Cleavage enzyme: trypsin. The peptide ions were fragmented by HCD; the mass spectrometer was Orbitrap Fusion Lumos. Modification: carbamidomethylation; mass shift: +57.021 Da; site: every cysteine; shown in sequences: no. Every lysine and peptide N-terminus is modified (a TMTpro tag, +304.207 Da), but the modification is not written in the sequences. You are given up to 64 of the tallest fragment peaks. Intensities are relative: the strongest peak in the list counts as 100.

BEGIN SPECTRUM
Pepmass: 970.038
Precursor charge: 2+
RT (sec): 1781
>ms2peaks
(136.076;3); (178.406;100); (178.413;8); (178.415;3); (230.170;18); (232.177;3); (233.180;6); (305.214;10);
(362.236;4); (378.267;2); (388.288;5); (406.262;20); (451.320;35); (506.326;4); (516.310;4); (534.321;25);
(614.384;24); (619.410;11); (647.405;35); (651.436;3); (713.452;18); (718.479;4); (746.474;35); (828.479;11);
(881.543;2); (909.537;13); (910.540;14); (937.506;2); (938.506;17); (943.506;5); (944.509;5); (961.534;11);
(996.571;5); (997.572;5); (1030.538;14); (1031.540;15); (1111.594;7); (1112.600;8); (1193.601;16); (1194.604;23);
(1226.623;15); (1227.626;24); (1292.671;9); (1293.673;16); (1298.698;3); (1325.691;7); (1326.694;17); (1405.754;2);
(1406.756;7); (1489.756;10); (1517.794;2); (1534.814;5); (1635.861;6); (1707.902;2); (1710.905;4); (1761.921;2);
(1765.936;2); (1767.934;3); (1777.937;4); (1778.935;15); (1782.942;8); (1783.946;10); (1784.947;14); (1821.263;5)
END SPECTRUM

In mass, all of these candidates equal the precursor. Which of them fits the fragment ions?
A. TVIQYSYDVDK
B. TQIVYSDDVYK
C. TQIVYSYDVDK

B - TQIVYSDDVYK. The b and y ions that match come to 8 for A, 18 for B and 12 for C.

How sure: near certain, 99%
Peak assignments:
mz,ion
136.076,imm. Y
305.214,tag ion
378.267,a1
406.262,b1
451.320,y1
506.326,a2
516.310,b2-18
534.321,b2
614.384,y2
619.410,a3
647.405,b3
713.452,y3
718.479,a4
746.474,b4
828.479,y4
881.543,a5
909.537,b5
910.540,b5 iso1
943.506,y5
944.509,y5 iso1
961.534,prec-17^2
996.571,b6
997.572,b6 iso1
1030.538,y6
1031.540,y6 iso1
1111.594,b7
1112.600,b7 iso1
1193.601,y7
1194.604,y7 iso1
1226.623,b8
1292.671,y8
1325.691,b9
1405.754,y9